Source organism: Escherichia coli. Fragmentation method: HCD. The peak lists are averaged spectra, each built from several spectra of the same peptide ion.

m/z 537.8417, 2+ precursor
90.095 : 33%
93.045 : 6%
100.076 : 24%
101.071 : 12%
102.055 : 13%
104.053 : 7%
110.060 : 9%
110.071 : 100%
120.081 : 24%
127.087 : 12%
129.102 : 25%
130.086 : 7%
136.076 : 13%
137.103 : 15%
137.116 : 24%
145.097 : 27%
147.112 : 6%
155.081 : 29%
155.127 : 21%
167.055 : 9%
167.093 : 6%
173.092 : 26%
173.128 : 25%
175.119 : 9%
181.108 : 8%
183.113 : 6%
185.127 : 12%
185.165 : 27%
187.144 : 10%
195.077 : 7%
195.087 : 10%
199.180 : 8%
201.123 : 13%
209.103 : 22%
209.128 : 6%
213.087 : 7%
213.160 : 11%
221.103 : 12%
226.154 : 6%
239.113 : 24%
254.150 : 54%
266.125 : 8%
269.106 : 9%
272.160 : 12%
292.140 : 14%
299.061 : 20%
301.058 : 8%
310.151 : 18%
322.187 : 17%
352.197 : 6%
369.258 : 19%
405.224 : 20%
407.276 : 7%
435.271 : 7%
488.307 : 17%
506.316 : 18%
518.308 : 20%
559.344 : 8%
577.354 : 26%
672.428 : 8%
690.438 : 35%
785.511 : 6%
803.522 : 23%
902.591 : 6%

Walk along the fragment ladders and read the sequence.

Precursor: m/z 537.8417; charge: 2+; neutral mass: 1073.669 Da.

y series (read from the C-terminus; start 19.018, water plus a proton):
y1 155.127: +136.109 = K(+8.01)
y3 369.258: +214.131 = possibly L/I + T (order not shown)
y4 506.316: +137.058 = H
y5 577.354: +71.038 = A
y6 690.438: +113.084 = L/I
y7 803.522: +113.084 = L/I
y8 902.591: +99.069 = V
From the final y ion to the full peptide (MH+): 172.09 = possibly A + T (order not shown)

b series read N-terminus first; origin at a proton (1.007):
b2 173.092: +172.085 = possibly A + T (order not shown)
b3 272.160: +99.068 = V

These steps get as far as [172.085 Da]VLLAH[214.131 Da]K(+8), leaving the gaps open. Read L as L or I.

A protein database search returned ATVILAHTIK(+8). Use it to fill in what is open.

Gap 172.085 -> AT (172.085)
Gap 214.131 -> TI (214.132)
Peptide mass: 1073.669 Da (calculated).

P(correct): 99%
Annotated peaks: 110.071 (imm(H)); 137.116 (y1-H2O); 145.097 (a2); 155.081 (b2-H2O); 155.127 (y1); 173.092 (b2); 173.128 (internal TV-CO); 181.108 (internal AH-CO); 183.113 (internal TV-H2O); 185.127 (internal LA); 185.165 (internal VI-CO); 201.123 (internal TV); 209.103 (internal AH); 213.160 (internal VI); 221.103 (internal HT-H2O); 239.113 (internal HT); 254.150 (b3-H2O); 272.160 (b3); 292.140 (internal AHT-H2O); 310.151 (internal AHT); 322.187 (internal LAH); 352.197 (internal HTI); 369.258 (y3); 435.271 (internal ILAH); 488.307 (y4-H2O); 506.316 (y4); 559.344 (y5-H2O); 577.354 (y5); 672.428 (y6-H2O); 690.438 (y6); 785.511 (y7-H2O); 803.522 (y7); 902.591 (y8)